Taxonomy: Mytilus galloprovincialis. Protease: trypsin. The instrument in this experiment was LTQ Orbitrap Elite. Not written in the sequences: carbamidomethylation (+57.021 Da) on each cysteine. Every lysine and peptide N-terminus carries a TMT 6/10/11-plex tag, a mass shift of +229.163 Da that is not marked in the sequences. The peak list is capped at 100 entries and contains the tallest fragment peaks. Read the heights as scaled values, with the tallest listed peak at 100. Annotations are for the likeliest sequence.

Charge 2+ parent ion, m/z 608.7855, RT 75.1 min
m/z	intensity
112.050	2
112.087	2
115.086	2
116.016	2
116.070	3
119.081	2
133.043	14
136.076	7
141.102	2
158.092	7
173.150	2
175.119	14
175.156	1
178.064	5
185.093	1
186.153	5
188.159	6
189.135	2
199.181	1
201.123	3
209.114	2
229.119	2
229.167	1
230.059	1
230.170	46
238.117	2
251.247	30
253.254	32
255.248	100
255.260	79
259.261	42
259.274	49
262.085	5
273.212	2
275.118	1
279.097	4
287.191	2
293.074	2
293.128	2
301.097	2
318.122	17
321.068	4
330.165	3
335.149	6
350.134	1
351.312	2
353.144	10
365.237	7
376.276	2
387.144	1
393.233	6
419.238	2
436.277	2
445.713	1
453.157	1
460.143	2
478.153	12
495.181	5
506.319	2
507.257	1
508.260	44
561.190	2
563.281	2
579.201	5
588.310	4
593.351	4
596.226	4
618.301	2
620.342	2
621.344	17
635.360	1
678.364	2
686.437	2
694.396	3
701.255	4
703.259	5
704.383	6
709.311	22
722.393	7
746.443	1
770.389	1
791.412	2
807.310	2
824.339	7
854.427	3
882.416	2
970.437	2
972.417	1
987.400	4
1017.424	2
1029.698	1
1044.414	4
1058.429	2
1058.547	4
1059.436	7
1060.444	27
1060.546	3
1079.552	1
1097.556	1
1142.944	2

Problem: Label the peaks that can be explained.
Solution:
immonium R-NH3: 112.087
immonium C(cam): 133.043
immonium Y: 136.076
y(1)-NH3: 158.092
y(1): 175.119
whole tag: 230.170
y(2)-NH3: 318.122
internal DIT: 330.165
y(2): 335.149
a(1): 365.237
b(1): 393.233
y(3)-NH3: 478.153
y(3): 495.181
b(2): 508.260
y(4)-NH3: 579.201
a(3): 593.351
y(4): 596.226
b(3): 621.344
a(4): 694.396
b(4)-H2O: 704.383
y(5): 709.311
b(4): 722.393
y(6)-NH3: 807.310
y(6): 824.339
a(5): 854.427
b(5): 882.416

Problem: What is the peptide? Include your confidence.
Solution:
1) YDITCCR (confident, 99%)

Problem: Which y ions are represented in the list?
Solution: y1, y2, y3, y4, y5 and y6.

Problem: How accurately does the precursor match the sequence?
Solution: The calculated m/z is 608.7862, so the error is -1.2 ppm.

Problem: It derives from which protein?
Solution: Uncharacterized protein (MGAL_10B050919, A0A8B6EGJ0), residues 213 to 219; the same sequence is also encoded elsewhere (other genes: 1).